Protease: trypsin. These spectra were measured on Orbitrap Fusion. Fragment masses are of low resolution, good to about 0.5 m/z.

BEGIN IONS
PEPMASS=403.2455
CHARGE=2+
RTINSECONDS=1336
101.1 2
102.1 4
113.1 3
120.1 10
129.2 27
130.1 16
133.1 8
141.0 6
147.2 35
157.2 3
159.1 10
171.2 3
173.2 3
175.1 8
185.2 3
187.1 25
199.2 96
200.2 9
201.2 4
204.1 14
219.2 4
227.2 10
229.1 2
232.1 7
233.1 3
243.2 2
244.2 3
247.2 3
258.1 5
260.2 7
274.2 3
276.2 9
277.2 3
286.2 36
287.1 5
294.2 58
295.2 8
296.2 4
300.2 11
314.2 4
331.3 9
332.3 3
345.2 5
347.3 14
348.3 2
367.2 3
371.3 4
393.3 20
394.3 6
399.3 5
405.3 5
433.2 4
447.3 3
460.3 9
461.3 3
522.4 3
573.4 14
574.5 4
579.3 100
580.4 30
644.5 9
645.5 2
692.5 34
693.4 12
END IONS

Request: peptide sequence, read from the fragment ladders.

With m/z 403.2455 and charge 2+, the precursor has a neutral mass of 804.476 Da.

In the y series, reading runs from the C-terminus and begins at water plus a proton (19.018):
y1 147.2: +128.2 = K/Q
y2 294.2: +147.0 = F
y3 393.3: +99.1 = V
y4 522.4: +129.1 = E
y5 579.3: +56.9 = G
y6 692.5: +113.2 = L/I
Delta (MH+ - last y): 113.0 = L/I

Answer: the peptide is LIGEVFK, with calculated mass 804.475 Da. Caveat: nothing in these steps tells L from I or K from Q.

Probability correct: 0.99
Annotated peaks: {"F immonium": 120.1, "y1-H2O": 129.2, "y1": 147.2, "a2": 199.2, "b2": 227.2, "y2-H2O": 276.2, "y2": 294.2, "y3": 393.3, "y4": 522.4, "y5": 579.3, "y5 13C": 580.4, "y6": 692.5, "y6 13C": 693.4}